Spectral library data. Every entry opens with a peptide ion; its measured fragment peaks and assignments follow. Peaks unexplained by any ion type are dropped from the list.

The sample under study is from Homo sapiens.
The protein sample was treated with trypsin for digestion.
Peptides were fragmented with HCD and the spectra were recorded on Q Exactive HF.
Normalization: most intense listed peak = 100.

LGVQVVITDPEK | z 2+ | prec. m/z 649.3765
101.072 45 Q immonium
102.056 35 E immonium
129.103 48 y1-H2O
130.086 23 y1-NH3
143.119 73 a2
147.113 38 y1
171.114 49 b2
270.184 16 b3
285.158 24 internal-GVQ
327.205 14 internal-VQV
373.211 100 y3
384.228 14 internal-GVQV
398.245 29 b4
488.240 16 y4
505.782 17 y9-H2O++
589.289 44 y5
702.371 51 y6
801.440 77 y7
900.509 59 y8
1011.552 19 y9-NH3
1028.560 25 y9
Confidence in the match: firm, 99%

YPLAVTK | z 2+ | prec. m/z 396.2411
70.066 38 P immonium
72.082 32 V immonium
74.061 3 T immonium
84.082 15 K-NH3 immonium
86.097 100 L/I immonium
101.108 2 K immonium
129.103 14 y1-H2O
130.087 4 y1-NH3
136.076 30 Y immonium
143.119 9 internal-AV-CO
147.114 9 y1
171.114 2 internal-AV
183.151 4 internal-PL-CO
201.125 4 y4-NH3++
211.146 3 internal-PL
230.153 2 y2-H2O
233.129 2 a2
248.161 4 y2
282.183 3 internal-PLA
314.707 12 y6++
347.231 2 y3
418.268 5 y4
531.353 6 y5
Confidence in the match: firm, 99%

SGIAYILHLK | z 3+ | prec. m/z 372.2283
84.082 2 K-NH3 immonium
86.097 100 L/I immonium
110.072 4 H immonium
117.067 6 a2
129.102 2 y1-H2O
130.087 1 y1-NH3
136.076 14 Y immonium
143.119 11 internal-GI-CO
145.062 5 b2
147.114 3 y1
157.135 3 internal-IA-CO
171.114 4 internal-GI
185.130 2 internal-IA
199.181 8 internal-IL-CO
207.114 11 internal-AY-CO
223.155 2 internal-LH-CO
227.176 2 internal-IL
235.110 4 internal-AY
242.149 1 internal-GIA
251.152 7 internal-LH
258.148 3 b3
260.199 3 y2
329.190 1 b4
348.196 2 internal-IAY
364.236 7 internal-ILH
393.753 2 y6++
397.258 7 y3
429.268 1 y7++
510.342 9 y4
623.430 11 y5
786.491 5 y6
857.526 4 y7
Confidence in the match: firm, 99%

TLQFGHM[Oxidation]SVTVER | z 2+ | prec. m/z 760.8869
110.073 33 H immonium
175.120 72 y1
187.145 100 a2
215.139 49 b2
304.163 19 y2
343.200 48 b3
487.741 25 y8++
504.279 33 y4
557.789 22 y10-CH4SO++
589.786 26 y10++
621.816 22 y11-CH4SO++
644.811 37 y11-H2O++
645.306 65 y11-NH3++
653.814 19 y11++
684.351 23 b6
690.378 55 y6
751.885 27 p-H2O++
752.372 20 p-NH3++
773.413 56 y7-CH4SO
837.416 33 y7
967.496 67 y9-CH4SO
974.472 25 y8
1031.488 43 y9
1178.572 45 y10
Confidence in the match: firm, 99%

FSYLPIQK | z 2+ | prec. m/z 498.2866
70.066 40 P immonium
84.045 7 Q-NH3 immonium
84.082 17 K-NH3 immonium
86.097 97 L/I immonium
120.082 100 F immonium
129.103 15 y1-H2O
130.087 9 y1-NH3
136.076 34 Y immonium
147.114 14 y1
183.150 8 internal-LP-CO
207.114 17 a2
211.145 7 internal-LP
235.108 7 b2
258.146 7 y2-NH3
275.173 8 y2
380.160 4 b3-H2O
485.312 28 y4
598.381 7 y5
761.452 5 y6
848.477 8 y7
Confidence in the match: firm, 99%